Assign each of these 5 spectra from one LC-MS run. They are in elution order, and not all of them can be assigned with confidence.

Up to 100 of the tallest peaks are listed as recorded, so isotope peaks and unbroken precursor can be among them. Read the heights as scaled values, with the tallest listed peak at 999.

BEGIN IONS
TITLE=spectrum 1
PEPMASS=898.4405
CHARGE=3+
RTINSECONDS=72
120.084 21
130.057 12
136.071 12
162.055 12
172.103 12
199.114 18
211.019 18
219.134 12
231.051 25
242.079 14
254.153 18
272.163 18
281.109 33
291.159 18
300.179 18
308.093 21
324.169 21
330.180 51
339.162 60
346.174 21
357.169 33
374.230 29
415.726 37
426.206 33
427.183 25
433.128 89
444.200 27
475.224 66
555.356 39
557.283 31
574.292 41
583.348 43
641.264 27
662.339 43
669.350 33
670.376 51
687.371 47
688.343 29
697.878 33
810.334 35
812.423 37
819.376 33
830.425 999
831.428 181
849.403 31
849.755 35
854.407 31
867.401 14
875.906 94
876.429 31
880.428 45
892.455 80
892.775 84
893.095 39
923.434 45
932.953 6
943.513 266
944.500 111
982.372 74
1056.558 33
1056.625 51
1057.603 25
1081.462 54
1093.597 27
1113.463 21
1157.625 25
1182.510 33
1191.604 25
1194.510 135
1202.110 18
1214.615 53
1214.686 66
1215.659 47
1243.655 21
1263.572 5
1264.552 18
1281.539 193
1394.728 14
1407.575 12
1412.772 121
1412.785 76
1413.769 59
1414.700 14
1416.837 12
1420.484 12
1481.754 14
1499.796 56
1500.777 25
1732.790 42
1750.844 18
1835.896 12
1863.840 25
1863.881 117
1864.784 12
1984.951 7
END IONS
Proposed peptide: C(gsh)VPFTEVLSPTGTLLPAEELGSK - 35% / other - 65%
Neutral mass: 2692.300 Da
Fragment annotation: 120.084: F immonium | 272.163: internal GTL | 427.183: internal PAEE | 574.292: internal PFTEV | 583.348: internal PTGTLL | 662.339: y6 | 687.371: internal PFTEVL | 697.878: y14-H2O^2+ | 812.423: y8-H2O | 830.425: y8 | 831.428: y8 isotope | 892.455: p-H2O^3+ | 892.775: p-NH3^3+ | 943.513: y9 | 982.372: b6 | 1093.597: y21^2+ | 1157.625: y11 | 1194.510: b8 | 1214.686: y12 | 1281.539: b9 | 1394.728: y14-H2O | 1412.772: y14 | 1413.769: y14 isotope | 1499.796: y15 | 1732.790: b14-H2O | 1835.896: a15 | 1863.881: b15

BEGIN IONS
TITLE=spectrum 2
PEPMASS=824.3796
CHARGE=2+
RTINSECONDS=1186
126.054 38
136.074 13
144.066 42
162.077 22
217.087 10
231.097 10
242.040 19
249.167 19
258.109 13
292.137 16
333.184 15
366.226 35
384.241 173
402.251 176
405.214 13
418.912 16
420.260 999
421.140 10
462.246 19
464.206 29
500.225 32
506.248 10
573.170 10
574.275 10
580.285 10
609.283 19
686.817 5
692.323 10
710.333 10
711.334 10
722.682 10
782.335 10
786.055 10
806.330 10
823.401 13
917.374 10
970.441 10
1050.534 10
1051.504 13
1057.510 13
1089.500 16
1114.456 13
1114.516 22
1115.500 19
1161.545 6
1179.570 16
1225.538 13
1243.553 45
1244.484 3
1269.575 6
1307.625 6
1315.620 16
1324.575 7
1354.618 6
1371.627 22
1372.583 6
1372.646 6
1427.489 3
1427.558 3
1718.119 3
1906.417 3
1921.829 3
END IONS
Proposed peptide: LYQEGSM(ox)LTFEGEK - 90%
Calculated mass: 1646.7498 Da
Precursor mass error: -3.1 ppm
Intensity explained: 10%
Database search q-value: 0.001
Neutral mass: 1646.745 Da
Fragment annotation: 136.074: Y immonium | 333.184: y3 | 405.214: b3 | 609.283: y5 | 692.323: y6-H2O | 710.333: y6 | 970.441: y8 | 1057.510: y9 | 1114.516: y10 | 1225.538: y11-H2O | 1243.553: y11 | 1354.618: b12-H2O | 1371.627: y12

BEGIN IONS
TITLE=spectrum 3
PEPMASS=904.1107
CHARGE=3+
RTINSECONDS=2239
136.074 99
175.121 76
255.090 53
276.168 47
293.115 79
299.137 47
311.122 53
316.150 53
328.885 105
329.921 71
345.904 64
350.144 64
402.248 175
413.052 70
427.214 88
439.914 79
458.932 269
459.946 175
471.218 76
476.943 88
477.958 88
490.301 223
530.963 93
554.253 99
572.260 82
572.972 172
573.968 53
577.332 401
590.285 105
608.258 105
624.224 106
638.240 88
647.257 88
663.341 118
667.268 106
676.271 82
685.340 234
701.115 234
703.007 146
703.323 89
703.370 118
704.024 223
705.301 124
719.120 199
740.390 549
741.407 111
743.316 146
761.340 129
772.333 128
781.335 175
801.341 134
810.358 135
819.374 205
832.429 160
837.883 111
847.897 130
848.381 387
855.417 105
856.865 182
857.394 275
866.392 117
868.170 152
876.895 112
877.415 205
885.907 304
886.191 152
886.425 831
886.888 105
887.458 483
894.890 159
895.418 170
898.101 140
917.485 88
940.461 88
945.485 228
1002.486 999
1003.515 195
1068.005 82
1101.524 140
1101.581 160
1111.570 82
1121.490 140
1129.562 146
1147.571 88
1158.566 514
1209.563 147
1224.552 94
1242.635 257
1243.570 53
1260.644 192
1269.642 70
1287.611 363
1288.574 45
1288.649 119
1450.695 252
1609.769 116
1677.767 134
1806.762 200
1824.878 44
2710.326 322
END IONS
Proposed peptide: STAQTTIEIDSLYEGVDFYSTITR - 98%
Calculated mass: 2709.3021 Da
Precursor mass error: +3.0 ppm
Intensity explained: 39%
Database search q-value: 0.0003
Neutral mass: 2709.310 Da
Fragment annotation: 136.074: Y immonium | 175.121: y1 | 276.168: y2 | 316.150: internal IDS | 471.218: b5-H2O | 490.301: y4 | 572.260: b6-H2O | 577.332: y5 | 590.285: b6 | 685.340: b7-H2O | 703.370: b7 | 740.390: y6 | 887.458: y7 | 898.101: p-H2O^3+ | 945.485: b9 | 1002.486: y8 | 1101.581: y9 | 1111.570: y19^2+ | 1129.562: b11-H2O | 1147.571: b11 | 1158.566: y10 | 1242.635: b12-H2O | 1260.644: b12 | 1269.642: y11-H2O | 1287.611: y11 | 1450.695: y12 | 1609.769: b15 | 2710.326: p

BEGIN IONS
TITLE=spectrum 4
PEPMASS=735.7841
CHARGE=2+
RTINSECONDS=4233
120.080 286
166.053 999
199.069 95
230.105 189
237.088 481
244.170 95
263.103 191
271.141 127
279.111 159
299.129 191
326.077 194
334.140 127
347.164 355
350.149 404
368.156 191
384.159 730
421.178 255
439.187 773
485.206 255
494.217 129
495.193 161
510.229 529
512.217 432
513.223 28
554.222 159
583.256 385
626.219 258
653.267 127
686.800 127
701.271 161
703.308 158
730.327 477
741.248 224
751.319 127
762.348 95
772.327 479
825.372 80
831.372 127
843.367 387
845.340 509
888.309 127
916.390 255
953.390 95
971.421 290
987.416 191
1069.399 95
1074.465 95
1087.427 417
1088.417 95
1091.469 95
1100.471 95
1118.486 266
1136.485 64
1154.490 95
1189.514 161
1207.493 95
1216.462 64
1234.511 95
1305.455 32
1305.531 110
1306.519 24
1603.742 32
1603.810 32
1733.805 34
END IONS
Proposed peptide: ASS(ph)ASAADFAQFAM(ox) - 55% / AS(ph)SASAADFAQFAM(ox) - 40%
These differ only in where the modification sits.
Neutral mass: 1469.554 Da
Fragment annotation (first sequence): 120.080: F immonium | 166.053: y1 | 237.088: y2 | 263.103: internal DF | 299.129: b4-H3PO4 | 326.077: b3 | 334.140: internal ADF | 384.159: y3 | 495.193: y4-NH3 | 512.217: y4 | 513.223: y4 isotope | 583.256: y5 | 626.219: b7 | 686.800: p-H3PO4^2+ | 730.327: y6 | 741.248: b8 | 845.340: y7 | 888.309: b9 | 916.390: y8 | 987.416: y9 | 1069.399: b11-H2O | 1074.465: y10 | 1087.427: b11 | 1136.485: b12-H3PO4 | 1216.462: b12-H2O | 1305.531: b13

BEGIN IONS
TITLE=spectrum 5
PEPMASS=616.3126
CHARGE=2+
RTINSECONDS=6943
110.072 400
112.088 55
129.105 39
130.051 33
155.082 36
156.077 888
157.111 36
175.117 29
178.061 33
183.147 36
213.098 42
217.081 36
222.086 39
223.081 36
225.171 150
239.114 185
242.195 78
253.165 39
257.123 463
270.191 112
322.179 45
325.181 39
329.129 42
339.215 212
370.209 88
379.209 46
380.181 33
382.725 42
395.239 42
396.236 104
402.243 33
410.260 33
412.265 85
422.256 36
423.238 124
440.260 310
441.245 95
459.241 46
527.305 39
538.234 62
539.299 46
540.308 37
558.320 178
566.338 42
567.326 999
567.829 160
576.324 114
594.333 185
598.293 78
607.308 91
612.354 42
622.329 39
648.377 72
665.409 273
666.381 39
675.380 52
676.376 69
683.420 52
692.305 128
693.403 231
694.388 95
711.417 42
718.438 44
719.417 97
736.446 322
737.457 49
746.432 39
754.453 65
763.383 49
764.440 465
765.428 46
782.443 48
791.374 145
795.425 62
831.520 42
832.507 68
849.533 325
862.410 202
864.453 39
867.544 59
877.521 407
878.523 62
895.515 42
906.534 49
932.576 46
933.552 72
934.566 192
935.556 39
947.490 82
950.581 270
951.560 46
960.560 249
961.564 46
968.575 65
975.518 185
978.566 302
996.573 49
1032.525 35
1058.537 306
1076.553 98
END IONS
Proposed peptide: RLS(ph)TPGVALTH - 90% / RLST(ph)PGVALTH - 10%
These differ only in where the modification sits.
Calculated mass: 1230.6122 Da
Precursor mass error: -1.2 ppm
Intensity explained: 61%
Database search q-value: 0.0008
Neutral mass: 1230.611 Da
Fragment annotation (first sequence): 110.072: H immonium | 155.082: internal PG | 156.077: y1 | 239.114: y2-H2O | 242.195: a2 | 253.165: b2-NH3 | 257.123: y2 | 270.191: b2 | 339.215: b3-H3PO4 | 370.209: y3 | 382.725: b8-H3PO4^2+ | 423.238: y4-H2O | 440.260: b4-H3PO4 | 441.245: y4 | 538.234: b4 | 567.326: p-H3PO4^2+ | 567.829: p-H3PO4^2+ isotope | 594.333: b6-H3PO4 | 607.308: p-H2O^2+ | 676.376: y7-H2O | 692.305: b6 | 693.403: b7-H3PO4 | 694.388: y7 | 763.383: a7 | 764.440: b8-H3PO4 | 791.374: b7 | 795.425: y8 | 862.410: b8 | 864.453: y9-H3PO4 | 877.521: b9-H3PO4 | 878.523: b9-H3PO4 isotope | 975.518: b9 | 978.566: b10-H3PO4 | 1058.537: b10-H2O | 1076.553: b10

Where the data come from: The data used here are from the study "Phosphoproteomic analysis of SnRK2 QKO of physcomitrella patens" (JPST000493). Sample details: organism: Physcomitrella patens. The proteins underwent trypsin digestion. Note that the instrument was TripleTOF 5600.